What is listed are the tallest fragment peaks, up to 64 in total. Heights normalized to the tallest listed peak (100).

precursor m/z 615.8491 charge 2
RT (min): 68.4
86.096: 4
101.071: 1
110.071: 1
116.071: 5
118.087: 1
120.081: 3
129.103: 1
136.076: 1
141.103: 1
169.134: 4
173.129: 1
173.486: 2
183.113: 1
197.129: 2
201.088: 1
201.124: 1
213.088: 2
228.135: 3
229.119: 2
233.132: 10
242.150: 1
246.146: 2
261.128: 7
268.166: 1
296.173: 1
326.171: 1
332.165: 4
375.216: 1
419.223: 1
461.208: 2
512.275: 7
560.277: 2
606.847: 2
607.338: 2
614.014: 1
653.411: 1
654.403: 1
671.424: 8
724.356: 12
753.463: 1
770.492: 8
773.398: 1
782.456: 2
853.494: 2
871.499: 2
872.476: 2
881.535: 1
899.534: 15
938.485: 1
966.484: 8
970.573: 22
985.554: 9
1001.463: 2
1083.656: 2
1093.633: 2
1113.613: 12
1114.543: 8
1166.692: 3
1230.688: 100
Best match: M[Oxidation]LAEVGRVLQV
Chance of being right: 0.99
Modifications: oxidation on M1; Share of listed intensity explained: 73%; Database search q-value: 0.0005; Source protein: eEF1A lysine and N-terminal methyltransferase (METTL13, Q8N6R0); Protein positions: 142-152; Measured neutral mass: 1229.684 Da
Assigned peaks:
86.096,imm. L/I
101.071,imm. Q
118.087,y1
197.129,b2-CH4SO
228.135,y2-H2O
229.119,y2-NH3
233.132,a2
246.146,y2
261.128,b2
268.166,b3-CH4SO
332.165,b3
461.208,b4
560.277,b5
606.847,p-H2O++
607.338,p-NH3++
654.403,y6-NH3
671.424,y6
753.463,y7-NH3
770.492,y7
773.398,b7
872.476,b8
899.534,y8
970.573,y9
985.554,b9
1083.656,y10
1113.613,b10
1230.688,p

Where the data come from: Sample from Homo sapiens. The sample: run type: fraction series; strain: SK-N-MC expressing HLA-A*02:01; material: cells; health: Ewing sarcoma; treatment: untreated; extract: HLA class I peptides (bb7.2 immunoprecipitation); fraction: 8. Protease treatment was omitted before the peptides were measured. Instrument of acquisition: Orbitrap Fusion.